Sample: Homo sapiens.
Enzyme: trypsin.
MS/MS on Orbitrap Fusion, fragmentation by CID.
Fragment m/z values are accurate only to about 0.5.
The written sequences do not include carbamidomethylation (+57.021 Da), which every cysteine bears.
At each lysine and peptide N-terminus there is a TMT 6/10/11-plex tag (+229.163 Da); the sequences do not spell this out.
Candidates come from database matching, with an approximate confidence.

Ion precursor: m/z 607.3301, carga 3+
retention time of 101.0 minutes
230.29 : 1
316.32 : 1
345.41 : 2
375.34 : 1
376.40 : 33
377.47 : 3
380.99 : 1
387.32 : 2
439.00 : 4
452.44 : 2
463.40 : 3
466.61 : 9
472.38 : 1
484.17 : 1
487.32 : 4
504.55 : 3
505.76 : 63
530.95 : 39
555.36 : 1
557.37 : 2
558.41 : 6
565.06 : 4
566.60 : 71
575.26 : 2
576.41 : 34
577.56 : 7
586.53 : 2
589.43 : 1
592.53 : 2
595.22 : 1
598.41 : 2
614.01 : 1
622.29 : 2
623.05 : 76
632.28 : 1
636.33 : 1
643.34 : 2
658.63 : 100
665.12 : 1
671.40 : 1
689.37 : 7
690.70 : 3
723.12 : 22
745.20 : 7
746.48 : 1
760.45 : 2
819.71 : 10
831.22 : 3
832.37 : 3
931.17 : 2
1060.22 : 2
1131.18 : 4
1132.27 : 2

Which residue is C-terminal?
That is lysine (K).

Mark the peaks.
376.40: y1; 576.41: y3; 689.37: y4; 760.45: y5; 622.29: y9 2+; 745.20: b5; 466.61: b6 2+; 530.95: b7 2+; 566.60: b8 2+; 623.05: b9 2+; 658.63: b10 2+; 723.12: b11 2+; 487.32: y2-H2O; 558.41: y3-H2O; 377.47: y1 isotope; 577.56: y3 isotope

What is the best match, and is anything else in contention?
1. EM(ox)APAWEALAEK - 0.99

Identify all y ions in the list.
y1, y3, y4, y5 and y9.